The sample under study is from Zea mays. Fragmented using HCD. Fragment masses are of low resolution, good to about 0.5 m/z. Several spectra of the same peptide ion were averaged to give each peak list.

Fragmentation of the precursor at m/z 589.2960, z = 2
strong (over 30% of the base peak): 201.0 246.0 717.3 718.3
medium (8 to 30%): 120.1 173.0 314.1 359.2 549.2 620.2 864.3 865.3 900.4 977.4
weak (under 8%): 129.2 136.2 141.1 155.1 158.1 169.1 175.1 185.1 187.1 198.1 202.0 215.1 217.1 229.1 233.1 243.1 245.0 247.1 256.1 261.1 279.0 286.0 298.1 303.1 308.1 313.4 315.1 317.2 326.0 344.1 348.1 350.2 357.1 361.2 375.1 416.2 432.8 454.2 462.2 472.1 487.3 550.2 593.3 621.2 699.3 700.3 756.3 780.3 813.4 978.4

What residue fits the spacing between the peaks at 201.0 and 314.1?
The residue matching the gap of 113.1 is leucine or isoleucine (L/I), residue mass 113.1.

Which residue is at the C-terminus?
Arginine (R).

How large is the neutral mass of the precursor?
1176.577 Da, which is the difference m/z − 1.00728 multiplied by 2.

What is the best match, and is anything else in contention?
AEIFPASTDAR
P(correct): 99%

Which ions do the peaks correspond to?
immonium F at 120.1; a2 at 173.0; y1 at 175.1; b2 at 201.0; y2-NH3 at 229.1; y2 at 246.0; a3 at 286.0; b3 at 314.1; y7 2+ at 359.2; y3 at 361.2; y8 2+ at 432.8; y4 at 462.2; y5 at 549.2; y5 M+1 at 550.2; y6 at 620.2; y6 M+1 at 621.2; y7-NH3 at 700.3; y7 at 717.3; y7 M+1 at 718.3; y8 at 864.3; y8 M+1 at 865.3; y9 at 977.4; y9 M+1 at 978.4

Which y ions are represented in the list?
y1, y2, y3, y4, y5, y6, y7, y8 and y9.

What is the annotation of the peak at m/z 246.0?
m/z 246.0 = y2; the last 2 residues (AR), charge 1+.

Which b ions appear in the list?
b2 and b3.